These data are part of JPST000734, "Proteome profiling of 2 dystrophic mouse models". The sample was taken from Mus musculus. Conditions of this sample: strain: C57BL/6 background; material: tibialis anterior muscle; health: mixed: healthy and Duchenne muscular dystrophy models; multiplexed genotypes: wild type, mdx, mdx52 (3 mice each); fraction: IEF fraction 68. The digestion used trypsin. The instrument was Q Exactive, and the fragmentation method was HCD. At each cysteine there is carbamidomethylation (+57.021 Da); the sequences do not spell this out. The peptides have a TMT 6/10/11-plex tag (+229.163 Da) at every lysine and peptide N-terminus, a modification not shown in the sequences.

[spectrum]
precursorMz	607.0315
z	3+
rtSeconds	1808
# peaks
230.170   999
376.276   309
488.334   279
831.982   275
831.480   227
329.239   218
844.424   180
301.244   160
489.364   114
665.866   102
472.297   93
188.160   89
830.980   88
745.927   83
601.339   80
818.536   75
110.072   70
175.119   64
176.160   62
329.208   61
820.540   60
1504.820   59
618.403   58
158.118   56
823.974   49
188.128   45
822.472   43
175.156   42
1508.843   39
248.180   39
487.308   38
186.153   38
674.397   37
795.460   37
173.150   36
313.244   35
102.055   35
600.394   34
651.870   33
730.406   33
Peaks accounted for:
| m/z | ion |
|---|---|
| 376.28 | y1 |
| 489.36 | y2 |
| 618.40 | y3 |
| 488.33 | y4++ |
| 674.40 | y7++ |
| 745.93 | y8++ |
| 329.24 | b1 |
| 472.30 | b2 |
| 601.34 | b3 |
| 844.42 | b5 |
| 665.87 | b7++ |
| 600.39 | y3-H2O |
| 301.24 | a1 |
| 102.06 | E immonium |
| 230.17 | tag ion |
Interpretation: VE[+14.0157]EQDKEIK
How sure: 90%
Close rivals: none close
Formula: C72[13C]12H142N15[15N]3O25
Calculated monoisotopic mass: 1818.0707 Da
Precursor error: +1.1 ppm
Matched intensity: 62%
Backbone bonds with an ion: 7 of 8
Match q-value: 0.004
Organism: Mus musculus
Measured neutral mass: 1818.073 Da